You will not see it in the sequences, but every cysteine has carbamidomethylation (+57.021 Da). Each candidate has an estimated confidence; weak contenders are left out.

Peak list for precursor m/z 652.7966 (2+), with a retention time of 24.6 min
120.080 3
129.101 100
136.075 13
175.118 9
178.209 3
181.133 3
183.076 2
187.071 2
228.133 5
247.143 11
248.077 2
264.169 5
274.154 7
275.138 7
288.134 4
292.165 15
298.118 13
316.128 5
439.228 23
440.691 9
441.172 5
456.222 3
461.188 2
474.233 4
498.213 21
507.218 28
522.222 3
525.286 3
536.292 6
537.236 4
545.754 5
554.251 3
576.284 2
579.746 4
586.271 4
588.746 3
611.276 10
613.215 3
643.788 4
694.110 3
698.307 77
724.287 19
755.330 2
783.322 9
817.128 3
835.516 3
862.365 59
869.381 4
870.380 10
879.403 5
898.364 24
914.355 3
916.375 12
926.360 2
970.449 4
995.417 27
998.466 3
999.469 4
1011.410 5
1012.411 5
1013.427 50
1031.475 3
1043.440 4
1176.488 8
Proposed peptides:
1. KYPW[Dioxidation]SGDYTR (0.90)
Formula: C59H81N15O19; Calculated monoisotopic mass: 1303.5833 Da; Precursor error: -3.6 ppm; Share of listed intensity explained: 52%; Bonds covered: 8 of 9; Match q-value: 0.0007; From protein: GldJ (gldJ, A5FJM9); Taxon: Flavobacterium johnsoniae; Precursor neutral mass: 1303.579 Da; Residues the ladder does not order: Y8-T9
Interpreted peaks: 175.12 is y1+ +R; 439.23 is y3+ +YT; 554.25 is y4+ +D; 611.28 is y5+ +G; 698.31 is y6+ +S; 916.38 is y7+ +W[Dioxidation]; 1013.43 is y8+ +P; 507.22 is y8++; 1176.49 is y9+ +Y; 588.75 is y9++; 292.17 is b2+ +KY; 898.36 is y7-H2O+; 995.42 is y8-H2O+; 498.21 is y8-H2O++; 579.75 is y9-H2O++; 274.15 is b2-H2O+; 275.14 is b2-NH3+; 1011.41 is b8-H2O+; 264.17 is a2+; 643.79 is parent-H2O++; 288.13 is internal-PW[Dioxidation]-CO; 316.13 is internal-PW[Dioxidation]; 136.08 is immonium Y; 1012.41 is b8-H2O+ iso1

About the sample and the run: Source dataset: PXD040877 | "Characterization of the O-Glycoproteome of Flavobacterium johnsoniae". Sample species: Flavobacterium johnsoniae UW101. The sample: strain: UW101; extract: SDS-PAGE gel bands, trypsin digest. Peptides were produced with trypsin as the protease. The mass spectrometer was Orbitrap Fusion Lumos.